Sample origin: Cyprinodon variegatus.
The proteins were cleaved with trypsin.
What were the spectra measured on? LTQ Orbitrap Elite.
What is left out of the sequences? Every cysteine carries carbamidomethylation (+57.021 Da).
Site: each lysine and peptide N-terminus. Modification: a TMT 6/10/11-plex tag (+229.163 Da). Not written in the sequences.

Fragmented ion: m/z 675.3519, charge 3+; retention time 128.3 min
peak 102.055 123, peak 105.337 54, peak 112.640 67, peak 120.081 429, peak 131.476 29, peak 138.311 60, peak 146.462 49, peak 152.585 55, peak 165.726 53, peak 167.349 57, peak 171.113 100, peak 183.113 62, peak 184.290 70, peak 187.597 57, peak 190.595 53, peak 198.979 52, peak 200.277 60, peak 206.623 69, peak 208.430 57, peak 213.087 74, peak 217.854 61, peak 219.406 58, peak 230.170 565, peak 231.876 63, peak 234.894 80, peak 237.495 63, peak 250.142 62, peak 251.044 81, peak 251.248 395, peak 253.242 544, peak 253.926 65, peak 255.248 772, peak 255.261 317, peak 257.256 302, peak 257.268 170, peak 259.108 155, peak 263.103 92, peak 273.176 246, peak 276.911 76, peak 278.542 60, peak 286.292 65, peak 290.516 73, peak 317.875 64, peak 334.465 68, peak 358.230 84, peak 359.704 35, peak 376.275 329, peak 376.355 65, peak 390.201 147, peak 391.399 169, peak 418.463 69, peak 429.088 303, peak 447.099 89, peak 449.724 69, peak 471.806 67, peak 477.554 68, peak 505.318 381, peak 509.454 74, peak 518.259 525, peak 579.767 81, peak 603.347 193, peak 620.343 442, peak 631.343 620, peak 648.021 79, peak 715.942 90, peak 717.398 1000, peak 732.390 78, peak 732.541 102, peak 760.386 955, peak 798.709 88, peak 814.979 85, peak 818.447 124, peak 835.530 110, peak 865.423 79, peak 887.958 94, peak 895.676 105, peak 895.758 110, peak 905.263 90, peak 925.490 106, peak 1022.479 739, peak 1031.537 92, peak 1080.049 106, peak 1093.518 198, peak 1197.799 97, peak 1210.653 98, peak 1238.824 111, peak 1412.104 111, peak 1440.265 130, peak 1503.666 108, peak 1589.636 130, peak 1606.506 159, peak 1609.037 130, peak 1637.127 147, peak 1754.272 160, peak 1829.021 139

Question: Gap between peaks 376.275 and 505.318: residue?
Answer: Taking the difference yields 129.043, in agreement with glutamate (E), residue mass 129.043.

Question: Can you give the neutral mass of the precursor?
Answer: With 1.00728 as the proton mass, (m/z − 1.00728) × 3 = 2023.034 Da.

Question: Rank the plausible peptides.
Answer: CAGIEFDAITPDEK (confidence 99%)

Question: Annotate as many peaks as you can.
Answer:
* 376.275 = y1 +K
* 505.318 = y2 +E
* 620.343 = y3 +D
* 717.398 = y4 +P
* 818.447 = y5 +T
* 390.201 = b1 +C
* 518.259 = b3 +AG
* 631.343 = b4 +I
* 760.386 = b5 +E
* 1022.479 = b7 +FD
* 1093.518 = b8 +A
* 603.347 = a4
* 732.390 = a5
* 102.055 = imm. E
* 120.081 = imm. F
* 230.170 = cleaved tag